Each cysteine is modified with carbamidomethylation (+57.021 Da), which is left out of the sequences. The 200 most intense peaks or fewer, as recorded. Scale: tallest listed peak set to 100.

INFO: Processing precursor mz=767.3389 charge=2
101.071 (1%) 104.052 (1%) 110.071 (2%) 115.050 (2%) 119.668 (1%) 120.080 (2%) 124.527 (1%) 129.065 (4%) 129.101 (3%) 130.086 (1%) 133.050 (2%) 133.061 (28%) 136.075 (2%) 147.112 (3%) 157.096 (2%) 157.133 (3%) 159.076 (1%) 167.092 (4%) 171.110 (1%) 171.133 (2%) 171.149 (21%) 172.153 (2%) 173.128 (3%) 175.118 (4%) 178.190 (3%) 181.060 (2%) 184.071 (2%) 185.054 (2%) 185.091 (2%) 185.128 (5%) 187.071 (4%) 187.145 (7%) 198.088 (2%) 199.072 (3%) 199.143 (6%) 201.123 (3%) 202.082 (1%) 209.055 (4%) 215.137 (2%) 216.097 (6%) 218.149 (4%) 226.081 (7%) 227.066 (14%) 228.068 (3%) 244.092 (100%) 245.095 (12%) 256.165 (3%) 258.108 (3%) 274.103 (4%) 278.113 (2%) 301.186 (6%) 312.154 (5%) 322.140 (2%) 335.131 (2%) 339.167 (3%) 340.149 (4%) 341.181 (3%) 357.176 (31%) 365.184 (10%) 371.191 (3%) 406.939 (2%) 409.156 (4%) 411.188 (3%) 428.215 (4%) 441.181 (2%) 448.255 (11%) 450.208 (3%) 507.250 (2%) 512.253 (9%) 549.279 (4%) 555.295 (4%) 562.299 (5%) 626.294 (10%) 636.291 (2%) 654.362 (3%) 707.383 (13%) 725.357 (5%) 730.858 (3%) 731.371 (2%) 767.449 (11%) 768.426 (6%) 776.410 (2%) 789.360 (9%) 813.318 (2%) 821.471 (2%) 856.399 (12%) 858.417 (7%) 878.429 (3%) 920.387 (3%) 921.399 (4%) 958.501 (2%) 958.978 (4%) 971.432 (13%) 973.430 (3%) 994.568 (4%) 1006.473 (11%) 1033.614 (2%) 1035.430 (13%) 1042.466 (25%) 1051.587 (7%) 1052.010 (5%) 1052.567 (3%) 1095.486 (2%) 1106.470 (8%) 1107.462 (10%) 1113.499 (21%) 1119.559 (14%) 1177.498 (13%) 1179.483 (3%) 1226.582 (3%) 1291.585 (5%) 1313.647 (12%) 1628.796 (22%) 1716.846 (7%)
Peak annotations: immonium Q at 101.07; immonium M at 104.05; immonium F at 120.08; y1-H2O at 129.10; y1-NH3 at 130.09; immonium Y at 136.08; y1 at 147.11; y2-NH3 at 201.12; a2 at 216.10; y2 at 218.15; b2-H2O at 226.08; b2-NH3 at 227.07; b2-NH3 13C at 228.07; b2 at 244.09; b2 13C at 245.10; internal LAA at 256.17; internal AAD at 258.11; y3-CH4SO at 301.19; b3-H2O at 339.17; b3-NH3 at 340.15; b3 at 357.18; y3 at 365.18; internal LAAD at 371.19; internal MYN at 409.16; b4-NH3 at 411.19; b4 at 428.22; y4-CH4SO at 448.26; y4 at 512.25; y5-CH4SO at 562.30; y5 at 626.29; y6-CH4SO at 725.36; y6 at 789.36; y7-CH4SO at 856.40; y7 at 920.39; y8-CH4SO at 971.43; y8 at 1035.43; y9-CH4SO at 1042.47; y9 at 1106.47; y10-CH4SO at 1113.50; y10 at 1177.50; y11-CH4SO at 1226.58
Rank 1: DQLAADMYNFM(+15.99)AK
Confidence: firm, 99%
Modified residues: oxidation on M11
Chemical formula: C66H100N16O22S2
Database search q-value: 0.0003
Measured neutral mass: 1532.663 Da
Order taken from the database: D1-Q2

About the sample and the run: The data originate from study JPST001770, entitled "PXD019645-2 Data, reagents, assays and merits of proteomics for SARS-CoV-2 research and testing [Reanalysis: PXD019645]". Digestion protease: trypsin. Acquisition was done on Orbitrap Fusion Lumos.